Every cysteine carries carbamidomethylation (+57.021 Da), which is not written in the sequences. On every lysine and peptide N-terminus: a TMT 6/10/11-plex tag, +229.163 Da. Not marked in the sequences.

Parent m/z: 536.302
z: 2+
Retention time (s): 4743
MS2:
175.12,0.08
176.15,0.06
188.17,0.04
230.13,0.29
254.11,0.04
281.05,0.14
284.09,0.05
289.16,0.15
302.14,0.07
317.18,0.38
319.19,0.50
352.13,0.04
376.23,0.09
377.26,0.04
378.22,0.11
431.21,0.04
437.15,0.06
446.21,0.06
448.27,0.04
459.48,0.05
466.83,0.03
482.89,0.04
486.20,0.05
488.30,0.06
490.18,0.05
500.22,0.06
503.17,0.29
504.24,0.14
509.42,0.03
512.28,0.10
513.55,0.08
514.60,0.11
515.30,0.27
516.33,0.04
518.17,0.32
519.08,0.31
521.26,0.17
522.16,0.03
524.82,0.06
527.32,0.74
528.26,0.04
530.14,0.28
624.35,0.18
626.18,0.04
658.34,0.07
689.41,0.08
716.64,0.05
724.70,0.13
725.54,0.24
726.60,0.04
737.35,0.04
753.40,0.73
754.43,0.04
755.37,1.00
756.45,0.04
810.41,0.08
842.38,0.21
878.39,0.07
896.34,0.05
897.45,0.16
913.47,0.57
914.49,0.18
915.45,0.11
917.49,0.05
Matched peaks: y1 (175.12), y3 (319.19), y4 (448.27), y5++ (281.05), y6 (658.34), y7 (755.37), y7++ (378.22), b1 (317.18), b4 (624.35), b5 (753.40), b6 (810.41), b7 (897.45), y3-NH3 (302.14), y4-NH3 (431.21), y7-H2O (737.35), a1 (289.16), precursor-H2O++ (527.32), b5 isotope (754.43), y7 isotope (756.45)
Hits:
1) SPPLEGSR - 0.99
Elemental formula: C43[13C]4H79N12[15N]O15
Calculated mass: 1070.5923 Da
Explained intensity: 47%
Precursor neutral mass: 1070.589 Da

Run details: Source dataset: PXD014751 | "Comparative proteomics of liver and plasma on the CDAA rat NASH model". Species of origin: Rattus norvegicus. The sample: strain: Han Wistar (RjHan:WI); time: 12 weeks on diet; diet: CDAA and CSAA animals mixed in one TMT plex. Digested with trypsin. Spectra from Orbitrap Fusion Lumos, fragmentation method CID. MS2 resolution: low (0.5 m/z tolerance).